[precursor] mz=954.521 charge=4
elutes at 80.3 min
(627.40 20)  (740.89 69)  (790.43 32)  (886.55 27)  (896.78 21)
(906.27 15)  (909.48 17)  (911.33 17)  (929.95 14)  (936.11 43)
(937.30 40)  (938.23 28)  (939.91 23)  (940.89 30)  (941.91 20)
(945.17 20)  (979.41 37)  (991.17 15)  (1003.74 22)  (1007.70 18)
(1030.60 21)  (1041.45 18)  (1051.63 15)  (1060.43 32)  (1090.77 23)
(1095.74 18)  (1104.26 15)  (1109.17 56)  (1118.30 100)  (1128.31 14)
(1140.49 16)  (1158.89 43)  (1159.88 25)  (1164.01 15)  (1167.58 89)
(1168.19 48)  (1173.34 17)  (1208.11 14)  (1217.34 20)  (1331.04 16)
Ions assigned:
- 1003.74: y18²⁺
- 1118.30: y20²⁺ +DN
- 1167.58: y21²⁺ +V
- 1217.34: y22²⁺ +V
- 1041.45: b10
- 1140.49: b11 +V
- 909.48: b9-NH3
- 790.43: b15²⁺ or y14²⁺
- 1060.43: y19²⁺ or b20-H2O²⁺
Matches:
* NPSDLTALNDVLQVVDNTLNVLADSVLLDQPPVRR selected as M+1, 85%
Modified residues: none
Chemical formula: C165H277N47O56
Theoretical neutral mass: 3813.0272 Da
Cleavages seen: 6 of 34
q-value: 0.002
Measured neutral mass: 3814.055 Da (M+1 peak)

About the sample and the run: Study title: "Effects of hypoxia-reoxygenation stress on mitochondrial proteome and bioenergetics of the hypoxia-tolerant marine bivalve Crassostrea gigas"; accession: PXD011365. The specimen is from Magallana gigas. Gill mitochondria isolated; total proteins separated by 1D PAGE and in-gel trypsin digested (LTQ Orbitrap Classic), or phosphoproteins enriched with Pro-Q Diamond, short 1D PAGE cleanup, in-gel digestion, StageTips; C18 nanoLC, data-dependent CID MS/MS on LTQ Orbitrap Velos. Recorded for this sample: material: gill mitochondria. The digestion used trypsin. Fragmentation was done with CID. MS2 resolution: low (0.5 m/z tolerance).